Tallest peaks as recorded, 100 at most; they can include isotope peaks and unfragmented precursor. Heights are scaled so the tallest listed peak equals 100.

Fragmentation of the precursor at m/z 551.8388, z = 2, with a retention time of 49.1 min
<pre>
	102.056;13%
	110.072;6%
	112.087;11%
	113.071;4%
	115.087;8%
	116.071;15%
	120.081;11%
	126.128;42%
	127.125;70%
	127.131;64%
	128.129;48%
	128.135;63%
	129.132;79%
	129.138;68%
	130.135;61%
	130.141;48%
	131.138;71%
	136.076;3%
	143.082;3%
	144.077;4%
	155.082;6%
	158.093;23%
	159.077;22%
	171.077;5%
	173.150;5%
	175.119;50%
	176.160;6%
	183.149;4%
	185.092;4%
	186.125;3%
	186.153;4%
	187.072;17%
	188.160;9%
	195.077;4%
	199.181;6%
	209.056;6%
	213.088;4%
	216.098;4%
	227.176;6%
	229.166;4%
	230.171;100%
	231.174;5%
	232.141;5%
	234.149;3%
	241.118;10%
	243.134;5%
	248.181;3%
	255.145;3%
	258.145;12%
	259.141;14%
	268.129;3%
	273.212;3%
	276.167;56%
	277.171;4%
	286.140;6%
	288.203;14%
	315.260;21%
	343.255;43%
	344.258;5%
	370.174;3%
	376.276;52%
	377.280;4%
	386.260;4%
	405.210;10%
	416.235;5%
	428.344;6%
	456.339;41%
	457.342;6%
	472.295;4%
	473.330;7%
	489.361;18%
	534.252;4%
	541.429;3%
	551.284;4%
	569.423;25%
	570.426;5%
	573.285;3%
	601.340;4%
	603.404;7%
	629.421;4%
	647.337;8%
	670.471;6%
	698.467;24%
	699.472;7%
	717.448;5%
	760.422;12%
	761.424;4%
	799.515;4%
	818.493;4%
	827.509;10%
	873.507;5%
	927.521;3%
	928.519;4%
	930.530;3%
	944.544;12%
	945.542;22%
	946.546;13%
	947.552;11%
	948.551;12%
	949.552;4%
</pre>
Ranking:
  (tmt)-LIIEETR (almost certain, 99%)
Modified residues: a TMT 6/10/11-plex tag on the N-terminus
Chemical formula: C46[13C]4H88N11[15N]O15
Precursor error: +3.1 ppm
Matched intensity: 71%
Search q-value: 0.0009
Species: Mus musculus
Order taken from the database: none
Annotation: [(102.056, "imm(E)"), (112.087, "imm(R-NH3)"), (126.128, "tag reporter"), (127.125, "tag reporter"), (127.131, "tag reporter"), (128.129, "tag reporter"), (128.135, "tag reporter"), (129.132, "tag reporter"), (129.138, "tag reporter"), (130.135, "tag reporter"), (130.141, "tag reporter"), (131.138, "tag reporter"), (158.093, "y1-NH3"), (175.119, "y1"), (230.171, "intact tag"), (231.174, "intact tag+i"), (259.141, "y2-NH3"), (276.167, "y2"), (277.171, "y2+i"), (315.260, "a1"), (343.255, "b1"), (344.258, "b1+i"), (405.210, "y3"), (428.344, "a2"), (456.339, "b2"), (457.342, "b2+i"), (534.252, "y4"), (541.429, "a3"), (569.423, "b3"), (570.426, "b3+i"), (647.337, "y5"), (670.471, "a4"), (698.467, "b4"), (699.472, "b4+i"), (760.422, "y6"), (761.424, "y6+i"), (799.515, "a5"), (827.509, "b5")]

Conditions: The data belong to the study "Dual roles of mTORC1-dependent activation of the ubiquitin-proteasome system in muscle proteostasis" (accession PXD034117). The sample material stems from Mus musculus. The sample: material: skeletal muscle. Enzyme used for proteolysis: trypsin. Note that the instrument was Q Exactive HF.